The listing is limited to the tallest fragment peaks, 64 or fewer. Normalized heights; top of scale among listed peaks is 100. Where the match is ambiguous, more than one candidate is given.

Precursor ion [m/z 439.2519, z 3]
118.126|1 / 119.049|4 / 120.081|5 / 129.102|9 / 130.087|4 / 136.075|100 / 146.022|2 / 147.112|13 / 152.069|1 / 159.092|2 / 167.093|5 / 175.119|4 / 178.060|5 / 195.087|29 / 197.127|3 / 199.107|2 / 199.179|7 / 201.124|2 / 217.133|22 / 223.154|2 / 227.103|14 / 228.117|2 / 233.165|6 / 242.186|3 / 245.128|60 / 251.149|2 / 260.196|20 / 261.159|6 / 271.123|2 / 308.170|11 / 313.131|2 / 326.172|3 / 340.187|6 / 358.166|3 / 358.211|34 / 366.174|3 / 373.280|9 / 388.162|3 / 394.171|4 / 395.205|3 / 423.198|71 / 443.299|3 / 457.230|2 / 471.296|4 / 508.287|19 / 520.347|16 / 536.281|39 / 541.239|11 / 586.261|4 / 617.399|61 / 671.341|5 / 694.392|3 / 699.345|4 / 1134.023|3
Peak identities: 120.081 is immonium F; 129.102 is y1-H2O; 130.087 is y1-NH3; 136.075 is immonium Y; 147.112 is y1; 167.093 is a2; 195.087 is b2; 217.133 is int(PF-CO); 223.154 is int(HI-CO); 233.165 is int(FI-CO); 242.186 is y2-H2O; 245.128 is int(PF); 251.149 is int(HI); 260.196 is y2; 261.159 is int(FI); 308.170 is b3; 358.211 is int(PFI); 366.174 is int(HID); 373.280 is y3; 395.205 is a4; 423.198 is b4; 471.296 is int(PFIL); 508.287 is a5; 520.347 is y4; 536.281 is b5; 617.399 is y5; 699.345 is b6
Top hit: GHIDLYPFILK
Certainty: near certain, 99%
Elemental formula: C65H98N14O15; Calculated monoisotopic mass: 1314.7336 Da; Bond coverage: 9 of 10; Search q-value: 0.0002; Protein match: Thioredoxin domain-containing protein (g.24038, A0A1B6GKS1); Protein positions: 119-129; Neutral mass: 1314.734 Da; Order taken from the database: G1-H2

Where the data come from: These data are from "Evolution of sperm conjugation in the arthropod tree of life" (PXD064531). Spermatostyles microdissected from seminal vesicles, sperm removed, solubilised in Laemmli buffer, separated by SDS-PAGE into 4 slices, in-gel trypsin digestion; nanoLC C18 90 min gradient on Orbitrap Fusion Lumos, data-dependent top-20 CID MS/MS. Proteins were subjected to digestion with trypsin. MS/MS acquired on Orbitrap Fusion Lumos.